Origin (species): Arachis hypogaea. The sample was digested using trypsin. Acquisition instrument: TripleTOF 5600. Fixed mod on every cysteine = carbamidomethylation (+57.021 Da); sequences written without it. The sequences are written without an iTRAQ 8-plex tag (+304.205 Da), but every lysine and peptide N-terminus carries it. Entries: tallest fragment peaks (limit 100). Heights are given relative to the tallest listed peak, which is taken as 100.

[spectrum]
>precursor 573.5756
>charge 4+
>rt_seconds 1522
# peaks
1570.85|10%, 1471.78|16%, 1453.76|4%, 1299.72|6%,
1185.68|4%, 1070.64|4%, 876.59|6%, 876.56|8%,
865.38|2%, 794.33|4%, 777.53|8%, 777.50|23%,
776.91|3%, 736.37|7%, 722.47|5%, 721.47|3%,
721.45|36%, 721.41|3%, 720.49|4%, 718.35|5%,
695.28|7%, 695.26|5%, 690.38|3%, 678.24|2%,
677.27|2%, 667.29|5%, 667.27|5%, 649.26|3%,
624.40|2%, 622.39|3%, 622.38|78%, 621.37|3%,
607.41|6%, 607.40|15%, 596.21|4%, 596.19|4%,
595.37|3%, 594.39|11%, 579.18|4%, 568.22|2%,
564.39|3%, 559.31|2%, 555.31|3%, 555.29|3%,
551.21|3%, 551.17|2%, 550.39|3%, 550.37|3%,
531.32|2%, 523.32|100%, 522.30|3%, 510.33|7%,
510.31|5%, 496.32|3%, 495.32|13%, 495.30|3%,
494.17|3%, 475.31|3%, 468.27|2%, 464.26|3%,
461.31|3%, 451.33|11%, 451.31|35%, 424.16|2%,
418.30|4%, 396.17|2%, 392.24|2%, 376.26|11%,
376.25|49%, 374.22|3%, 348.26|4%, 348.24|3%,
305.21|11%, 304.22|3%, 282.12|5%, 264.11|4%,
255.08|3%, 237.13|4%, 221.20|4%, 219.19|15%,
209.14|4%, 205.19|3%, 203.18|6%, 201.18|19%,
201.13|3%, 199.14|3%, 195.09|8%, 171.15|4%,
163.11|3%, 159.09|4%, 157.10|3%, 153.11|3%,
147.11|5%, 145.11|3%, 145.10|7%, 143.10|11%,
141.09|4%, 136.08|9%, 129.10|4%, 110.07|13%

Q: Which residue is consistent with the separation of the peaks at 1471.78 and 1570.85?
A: Measured gap 99.07 versus residue mass 99.07: a match to valine (V).

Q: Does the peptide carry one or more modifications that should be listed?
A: Yep: deamidation on N9.

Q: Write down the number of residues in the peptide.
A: Peptide length = 17 residues.

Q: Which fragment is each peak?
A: y1 +K (451.31) | y2 +V (550.39) | y3 +G (607.41) | y4 +L (720.49) | y5 +G (777.50) | y6 +V (876.59) | y8 +GH (1070.64) | y9 +N[Deamidated] (1185.68) | y10 +N (1299.72) | y12 +GD (1471.78) | y13 +V (1570.85) | b1 +A (376.25) | b2 +F (523.32) | b3 +V (622.39) | b4 +V (721.45) | y12-18 (1453.76) | y13-18^2 (776.91) | a1 (348.26) | a2 (495.32) | a3 (594.39) | int. VV-28 (171.15) | int. VV (199.14) | int. HV (237.13) | imm H (110.07) | whole tag (305.21)

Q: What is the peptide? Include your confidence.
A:
* AFVVVGDNN[Deamidated]GHVGLGVK (95%)

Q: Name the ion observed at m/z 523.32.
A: What appears at m/z 523.32 is b2, namely the first 2 residues (AF), charge 1+.

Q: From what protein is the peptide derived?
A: Small ribosomal subunit protein uS5 (Ahy_A03g010797, A0A445DNJ4), residues 109 to 125; the same sequence is also encoded elsewhere (other genes: 1).